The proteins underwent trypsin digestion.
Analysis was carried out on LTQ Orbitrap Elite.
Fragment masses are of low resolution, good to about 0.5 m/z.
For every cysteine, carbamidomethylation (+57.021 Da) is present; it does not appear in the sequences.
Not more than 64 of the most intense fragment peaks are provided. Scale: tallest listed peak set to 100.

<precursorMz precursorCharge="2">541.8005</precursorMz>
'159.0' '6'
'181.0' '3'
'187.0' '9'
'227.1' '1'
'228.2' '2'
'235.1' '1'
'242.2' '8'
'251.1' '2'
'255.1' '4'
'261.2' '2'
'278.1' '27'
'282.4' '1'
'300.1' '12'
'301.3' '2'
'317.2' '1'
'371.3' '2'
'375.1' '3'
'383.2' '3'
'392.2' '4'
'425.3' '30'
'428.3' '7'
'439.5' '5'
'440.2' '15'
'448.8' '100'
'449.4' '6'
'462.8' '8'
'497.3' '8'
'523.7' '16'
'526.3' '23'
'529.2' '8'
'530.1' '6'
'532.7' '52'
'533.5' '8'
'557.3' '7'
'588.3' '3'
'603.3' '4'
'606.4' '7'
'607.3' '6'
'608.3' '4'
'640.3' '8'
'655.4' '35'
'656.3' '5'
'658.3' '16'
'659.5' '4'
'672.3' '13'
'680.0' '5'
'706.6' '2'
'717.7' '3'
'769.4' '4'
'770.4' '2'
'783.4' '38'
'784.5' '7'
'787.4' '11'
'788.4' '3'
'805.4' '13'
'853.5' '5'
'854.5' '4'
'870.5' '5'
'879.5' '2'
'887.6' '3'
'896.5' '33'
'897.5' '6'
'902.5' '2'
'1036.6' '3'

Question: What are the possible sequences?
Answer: SVLQETFPR[Label:13C(6)] - 0.99

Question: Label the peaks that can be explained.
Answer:
181.0,y1
187.0,b2
261.2,y2-NH3
278.1,y2
300.1,b3
392.2,y6 2+
425.3,y3
428.3,b4
448.8,y7 2+
526.3,y4
532.7,precursor-H2O 2+
557.3,b5
640.3,b6-H2O
655.4,y5
656.3,y5 iso1
658.3,b6
659.5,b6 iso1
783.4,y6
784.5,y6 iso1
787.4,b7-H2O
805.4,b7
879.5,y7-NH3
896.5,y7
897.5,y7 iso1
902.5,b8

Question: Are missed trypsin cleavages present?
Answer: Missed sites: 0.